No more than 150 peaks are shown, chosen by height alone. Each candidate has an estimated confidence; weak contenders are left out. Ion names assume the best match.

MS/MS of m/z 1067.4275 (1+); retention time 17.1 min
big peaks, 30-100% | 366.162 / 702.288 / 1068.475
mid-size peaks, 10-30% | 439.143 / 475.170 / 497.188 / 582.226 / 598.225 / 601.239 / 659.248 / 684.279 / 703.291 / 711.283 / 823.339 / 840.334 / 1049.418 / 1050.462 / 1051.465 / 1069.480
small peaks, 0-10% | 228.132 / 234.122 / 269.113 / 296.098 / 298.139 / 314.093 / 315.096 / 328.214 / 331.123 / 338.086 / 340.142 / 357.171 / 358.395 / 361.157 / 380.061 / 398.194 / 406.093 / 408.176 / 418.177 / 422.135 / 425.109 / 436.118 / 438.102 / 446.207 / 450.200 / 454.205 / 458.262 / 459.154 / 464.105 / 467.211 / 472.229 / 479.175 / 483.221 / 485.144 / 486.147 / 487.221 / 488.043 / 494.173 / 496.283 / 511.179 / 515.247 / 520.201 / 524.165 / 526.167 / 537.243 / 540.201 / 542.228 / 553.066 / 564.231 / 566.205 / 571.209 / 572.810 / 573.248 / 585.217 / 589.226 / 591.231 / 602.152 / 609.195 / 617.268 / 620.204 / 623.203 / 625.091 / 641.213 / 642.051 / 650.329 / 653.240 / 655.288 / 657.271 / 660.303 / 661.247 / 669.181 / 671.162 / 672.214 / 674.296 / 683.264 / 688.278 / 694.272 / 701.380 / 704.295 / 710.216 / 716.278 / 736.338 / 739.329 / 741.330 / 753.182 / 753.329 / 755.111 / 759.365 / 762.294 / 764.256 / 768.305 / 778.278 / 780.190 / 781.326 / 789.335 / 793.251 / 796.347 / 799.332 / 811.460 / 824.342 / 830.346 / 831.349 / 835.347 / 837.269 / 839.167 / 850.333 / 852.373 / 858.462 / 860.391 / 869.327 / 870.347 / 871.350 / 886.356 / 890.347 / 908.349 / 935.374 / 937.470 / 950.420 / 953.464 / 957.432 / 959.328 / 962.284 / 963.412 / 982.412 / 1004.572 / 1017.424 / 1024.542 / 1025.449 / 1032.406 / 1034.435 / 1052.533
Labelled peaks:
228.132  b2
269.113  y2
357.171  b3
366.162  y3
467.211  y4
564.231  y5-H2O
573.248  a5
582.226  y5
601.239  b5
674.296  a6
684.279  b6-H2O
702.288  b6
703.291  b6 13C
704.295  b6 13C2
711.283  y6
781.326  b7-H2O
799.332  b7
840.334  y7
869.327  b8-NH3
886.356  b8
935.374  y8-H2O
1049.418  prec-H2O
1050.462  prec-NH3
1051.465  prec-NH3 13C
Top hit: NIEEDTPSY
P(correct): 90%
PTMs: none; Explained intensity: 32%; Cleavages seen: 7 of 8; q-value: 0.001

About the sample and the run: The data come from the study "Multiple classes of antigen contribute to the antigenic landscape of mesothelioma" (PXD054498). The material is from Homo sapiens. Conditions of this sample: material: pleural effusion cells; clinical group: epithelioid malignant pleural mesothelioma; extract: HLA class I peptides (W6/32 immunoprecipitation). The peptides were analyzed without enzymatic digestion. The peptides were measured on Bruker Daltonics timsTOF series.